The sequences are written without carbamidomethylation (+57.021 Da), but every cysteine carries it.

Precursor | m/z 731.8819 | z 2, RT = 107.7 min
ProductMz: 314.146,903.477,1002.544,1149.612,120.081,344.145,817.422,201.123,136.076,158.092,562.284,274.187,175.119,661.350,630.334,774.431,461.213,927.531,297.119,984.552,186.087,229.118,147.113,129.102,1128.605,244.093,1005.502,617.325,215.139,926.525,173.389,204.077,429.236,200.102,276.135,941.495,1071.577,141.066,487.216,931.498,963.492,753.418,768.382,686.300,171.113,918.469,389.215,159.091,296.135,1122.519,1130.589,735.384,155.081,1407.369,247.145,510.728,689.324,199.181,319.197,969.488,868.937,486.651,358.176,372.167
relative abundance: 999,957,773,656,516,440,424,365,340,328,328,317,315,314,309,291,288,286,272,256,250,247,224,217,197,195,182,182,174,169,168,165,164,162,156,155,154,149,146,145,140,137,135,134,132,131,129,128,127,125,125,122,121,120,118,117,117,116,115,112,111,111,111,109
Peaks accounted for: 147.113: y1 | 319.197: y3 | 562.284: y5 | 661.350: y6 | 774.431: y7 | 903.477: y8 | 1002.544: y9 | 1149.612: y10 | 186.087: b2 | 314.146: b3 | 461.213: b4 | 689.324: b6 | 129.102: y1-H2O | 201.123: y2-NH3 | 630.334: y11-H2O^2 | 296.135: b3-H2O | 297.119: b3-NH3 | 158.092: a2 | 200.102: internal AQ | 229.118: internal VE | 244.093: internal NE | 247.145: internal FV | 276.135: internal QF | 120.081: imm F
Proposed peptides:
1) NAQFVELVNETAK 99%
PTMs: none; Chemical formula: C64H103N17O22; Monoisotopic mass: 1461.7464 Da; Share of listed intensity explained: 54%; Backbone bonds with an ion: 9 of 12; Precursor neutral mass: 1461.749 Da; Order not fixed by the main ion series: N1-A2, N9-E10, T11-A12

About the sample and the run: Sample conditions: organism: human gut microbiota; material: fecal microbes (stool). Peptides were produced with trypsin as the protease. MS/MS on Orbitrap Fusion, fragmentation by HCD.